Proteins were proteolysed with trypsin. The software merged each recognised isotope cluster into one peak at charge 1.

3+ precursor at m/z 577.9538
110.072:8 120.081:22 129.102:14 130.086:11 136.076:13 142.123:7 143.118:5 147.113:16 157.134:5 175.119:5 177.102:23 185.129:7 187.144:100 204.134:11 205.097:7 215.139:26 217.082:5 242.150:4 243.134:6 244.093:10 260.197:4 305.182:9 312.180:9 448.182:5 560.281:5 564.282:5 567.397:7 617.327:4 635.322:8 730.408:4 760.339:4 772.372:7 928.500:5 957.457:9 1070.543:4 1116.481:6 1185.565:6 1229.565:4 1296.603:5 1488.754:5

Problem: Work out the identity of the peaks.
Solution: 147.113 -> y1 +K; 204.134 -> y2 +G; 305.182 -> y3 +T; 564.282 -> y5 +C[Carbamidomethyl]V; 635.322 -> y6 +A; 772.372 -> y7 +H; 957.457 -> y9 +NA; 1070.543 -> y10 +I; 1185.565 -> y11 +D; 215.139 -> b2 +TI; 129.102 -> y1-H2O; 130.086 -> y1-NH3; 1296.603 -> y12-NH3; 187.144 -> a2; 177.102 -> internal-GF-CO; 205.097 -> internal-GF; 244.093 -> internal-QD; 448.182 -> internal-GFQD; 110.072 -> imm(H); 120.081 -> imm(F)

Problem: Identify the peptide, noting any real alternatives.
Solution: TIGFQDINAHAC[Carbamidomethyl]VTGK
Match probability: 0.99

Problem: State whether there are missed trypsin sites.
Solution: Missed cleavages: none.